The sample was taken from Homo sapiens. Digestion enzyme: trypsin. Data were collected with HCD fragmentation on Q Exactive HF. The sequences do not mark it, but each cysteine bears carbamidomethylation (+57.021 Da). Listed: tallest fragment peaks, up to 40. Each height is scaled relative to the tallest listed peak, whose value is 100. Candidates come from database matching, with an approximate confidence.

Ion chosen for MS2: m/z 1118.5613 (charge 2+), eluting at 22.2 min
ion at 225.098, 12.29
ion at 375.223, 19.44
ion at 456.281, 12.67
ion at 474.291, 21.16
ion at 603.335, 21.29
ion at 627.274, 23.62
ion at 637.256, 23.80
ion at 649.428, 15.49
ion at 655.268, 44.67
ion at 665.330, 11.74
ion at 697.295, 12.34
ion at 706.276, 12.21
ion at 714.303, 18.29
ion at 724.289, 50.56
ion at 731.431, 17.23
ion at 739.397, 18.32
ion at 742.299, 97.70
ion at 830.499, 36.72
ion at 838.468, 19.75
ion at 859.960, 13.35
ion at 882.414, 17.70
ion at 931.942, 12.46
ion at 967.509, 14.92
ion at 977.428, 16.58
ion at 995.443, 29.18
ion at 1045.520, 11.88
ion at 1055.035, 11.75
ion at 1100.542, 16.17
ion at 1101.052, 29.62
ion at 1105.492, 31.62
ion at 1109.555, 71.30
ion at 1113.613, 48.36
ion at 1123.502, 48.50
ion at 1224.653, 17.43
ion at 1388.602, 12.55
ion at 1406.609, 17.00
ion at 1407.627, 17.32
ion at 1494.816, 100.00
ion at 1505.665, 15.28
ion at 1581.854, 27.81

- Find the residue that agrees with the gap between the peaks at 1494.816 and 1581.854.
  They sit 87.038 apart, and that matches serine (S) (residue mass 87.032).

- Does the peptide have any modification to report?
  The answer is no.

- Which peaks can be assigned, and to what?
  375.22,y3 +VEK
474.29,y4 +V
603.34,y5 +E
731.43,y6 +K
830.50,y7 +V
1113.61,y10 +PAD
1494.82,y14
1581.85,y15 +S
859.96,y16++ +H
655.27,b6
742.30,b7 +S
995.44,b10 +PGV
1123.50,b11 +Q
1406.61,b14 +PAD
1045.52,b20++
456.28,y4-H2O
1224.65,y11-NH3
739.40,y14-NH3++
637.26,b6-H2O
724.29,b7-H2O
977.43,b10-H2O
1105.49,b11-H2O
1388.60,b14-H2O
627.27,a6
714.30,a7
1109.56,p-H2O++
225.10,internal HS

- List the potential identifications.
  ETGTEHSPGVQPADVKEVVEK [99%]

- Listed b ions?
  b6, b7, b10, b11, b14 and b20.

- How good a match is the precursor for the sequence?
  Against the calculated m/z of 1118.5582, the error is +2.7 ppm.